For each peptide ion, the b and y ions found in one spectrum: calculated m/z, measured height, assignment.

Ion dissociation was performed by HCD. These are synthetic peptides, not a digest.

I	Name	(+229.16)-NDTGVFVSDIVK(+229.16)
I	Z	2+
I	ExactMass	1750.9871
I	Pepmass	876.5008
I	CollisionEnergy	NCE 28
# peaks
  344.213[0.160] "b1+"
  376.276[1.000] "y1+"
  459.240[0.850] "b2+"
  475.344[0.410] "y2+"
  560.288[0.240] "b3+"
  588.428[0.930] "y3+"
  617.309[0.170] "b4+"
  703.455[0.100] "y4+"
  716.378[0.490] "b5+"
  790.487[0.400] "y5+"
  863.446[0.370] "b6+"
  889.556[0.280] "y6+"
  962.514[0.420] "b7+"
  1036.624[0.450] "y7+"
  1164.573[0.800] "b9+"
  1192.714[0.230] "y9+"
  1277.657[0.180] "b10+"
  1293.762[0.450] "y10+"
  1376.726[0.350] "b11+"
  1408.788[0.120] "y11+"

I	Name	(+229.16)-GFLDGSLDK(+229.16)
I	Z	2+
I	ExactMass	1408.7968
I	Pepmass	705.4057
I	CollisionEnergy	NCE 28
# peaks
  287.192[0.100] "b1+"
  376.276[0.920] "y1+"
  434.260[0.160] "b2+"
  491.303[0.100] "y2+"
  547.344[0.140] "b3+"
  604.387[0.030] "y3+"
  662.371[1.000] "b4+"
  719.393[0.050] "b5+"
  748.440[0.920] "y5+"
  806.425[0.040] "b6+"
  863.467[0.140] "y6+"
  919.509[0.040] "b7+"
  976.551[0.090] "y7+"
  1034.536[0.380] "b8+"

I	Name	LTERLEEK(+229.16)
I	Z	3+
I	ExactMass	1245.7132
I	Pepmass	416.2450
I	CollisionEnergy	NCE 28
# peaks
  215.139[0.040] "b2+"
  376.276[0.050] "y1+"
  452.277[0.050] "y5++"
  500.283[0.010] "b4+"
  505.318[0.050] "y2+"
  516.798[0.530] "y6++"
  567.322[1.000] "y7++"
  634.361[0.010] "y3+"

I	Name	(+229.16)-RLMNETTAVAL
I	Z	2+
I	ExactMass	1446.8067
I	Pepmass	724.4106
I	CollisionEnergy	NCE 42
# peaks
  132.102[0.270] "y1+"
  203.139[0.240] "y2+"
  386.271[0.080] "b1+"
  437.244[0.460] "b5++"
  487.768[0.560] "b6++"
  538.292[1.000] "b7++"
  573.811[0.510] "b8++"
  623.345[0.060] "b9++"
  630.396[0.060] "b3+"
  658.863[0.030] "b10++"
  744.439[0.070] "b4+"
  873.481[0.130] "b5+"
  974.529[0.100] "b6+"
  1075.577[0.190] "b7+"
  1146.614[0.220] "b8+"

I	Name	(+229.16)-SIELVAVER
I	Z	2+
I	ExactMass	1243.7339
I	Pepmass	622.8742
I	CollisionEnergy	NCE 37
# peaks
  175.119[0.760] "y1+"
  304.162[0.060] "y2+"
  317.202[0.270] "b1+"
  403.230[0.050] "y3+"
  430.286[0.150] "b2+"
  474.267[0.110] "y4+"
  559.329[0.630] "b3+"
  573.336[0.110] "y5+"
  672.413[1.000] "b4+"
  686.420[0.310] "y6+"
  771.481[0.680] "b5+"
  815.462[0.240] "y7+"
  842.518[0.820] "b6+"
  928.546[0.250] "y8+"
  941.587[0.190] "b7+"
  1070.630[0.220] "b8+"

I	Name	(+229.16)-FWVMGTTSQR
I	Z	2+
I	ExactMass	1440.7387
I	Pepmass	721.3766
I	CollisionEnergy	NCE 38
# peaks
  175.119[0.890] "y1+"
  303.178[0.100] "y2+"
  377.239[1.000] "b1+"
  390.210[0.100] "y3+"
  563.318[0.630] "b2+"
  649.326[0.250] "y6+"
  662.386[0.700] "b3+"
  780.367[0.460] "y7+"
  793.427[0.310] "b4+"
  850.448[0.200] "b5+"
  879.435[0.470] "y8+"
  951.496[0.160] "b6+"
  1065.515[0.610] "y9+"
  1139.576[0.100] "b8+"

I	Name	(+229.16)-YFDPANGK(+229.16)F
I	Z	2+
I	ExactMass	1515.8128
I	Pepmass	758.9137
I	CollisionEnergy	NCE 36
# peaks
  393.234[0.250] "b1+"
  523.344[0.050] "y2+"
  540.302[0.110] "b2+"
  580.366[0.130] "y3+"
  655.329[0.970] "b3+"
  676.374[0.080] "b8++"
  694.409[0.100] "y4+"
  752.382[0.020] "b4+"
  765.446[0.060] "y5+"
  823.419[0.040] "b5+"
  862.498[1.000] "y6+"
  937.462[0.060] "b6+"
  977.525[0.080] "y7+"
  994.483[0.030] "b7+"
  1124.594[0.100] "y8+"

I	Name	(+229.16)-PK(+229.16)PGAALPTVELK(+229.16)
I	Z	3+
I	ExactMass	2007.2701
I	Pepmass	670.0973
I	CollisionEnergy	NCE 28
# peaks
  342.744[0.070] "b2++"
  376.276[0.120] "y1+"
  455.300[0.040] "b5++"
  458.289[0.300] "y6++"
  489.360[0.120] "y2+"
  490.818[0.230] "b6++"
  514.831[0.030] "y7++"
  547.360[1.000] "b7++"
  595.887[0.040] "b8++"
  618.402[0.160] "y3+"
  646.411[0.120] "b9++"
  684.481[0.020] "b2+"
  695.945[0.080] "b10++"
  717.471[0.070] "y4+"
  760.466[0.110] "b11++"
  817.008[0.040] "b12++"
  818.518[0.050] "y5+"
  915.571[0.280] "y6+"
  980.629[0.030] "b6+"
  1028.655[0.010] "y7+"
  1093.713[0.110] "b7+"
  1324.804[0.010] "y11+"

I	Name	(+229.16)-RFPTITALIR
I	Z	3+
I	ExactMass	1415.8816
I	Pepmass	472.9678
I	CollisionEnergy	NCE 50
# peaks
  175.119[1.000] "y1+"
  193.639[0.440] "b1++"
  267.173[0.040] "b2++"
  288.203[0.130] "y2+"
  315.700[0.050] "b3++"
  366.224[0.160] "b4++"
  386.271[0.240] "b1+"
  401.287[0.130] "y3+"
  422.766[0.050] "b5++"
  472.324[0.220] "y4+"
  516.316[0.800] "y9++"
  533.340[0.040] "b2+"
  573.372[0.200] "y5+"
  731.440[0.070] "b4+"
  787.504[0.040] "y7+"
  844.524[0.030] "b5+"
  884.556[0.040] "y8+"
  945.572[0.060] "b6+"

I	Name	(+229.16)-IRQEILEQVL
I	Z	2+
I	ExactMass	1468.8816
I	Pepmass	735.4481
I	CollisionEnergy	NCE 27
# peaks
  132.102[0.020] "y1+"
  231.170[0.050] "y2+"
  343.254[0.040] "b1+"
  359.229[0.020] "y3+"
  435.274[0.020] "b5++"
  491.816[0.040] "b6++"
  556.337[0.160] "b7++"
  620.367[0.750] "b8++"
  669.901[1.000] "b9++"
  756.457[0.020] "b4+"
  869.541[0.020] "b5+"
  982.625[0.030] "b6+"
  1111.667[0.060] "b7+"
  1239.726[0.050] "b8+"

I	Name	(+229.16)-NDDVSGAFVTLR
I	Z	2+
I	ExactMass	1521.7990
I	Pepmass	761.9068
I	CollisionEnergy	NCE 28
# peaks
  175.119[0.490] "y1+"
  288.203[0.050] "y2+"
  344.213[0.180] "b1+"
  389.251[0.090] "y3+"
  459.240[0.610] "b2+"
  574.267[1.000] "b3+"
  673.335[0.210] "b4+"
  760.367[0.090] "b5+"
  817.389[0.070] "b6+"
  850.478[0.230] "y8+"
  888.426[0.340] "b7+"
  949.547[0.850] "y9+"
  1035.495[0.220] "b8+"
  1064.573[0.470] "y10+"
  1134.563[0.170] "b9+"
  1179.600[0.130] "y11+"
  1235.611[0.160] "b10+"
  1348.695[0.100] "b11+"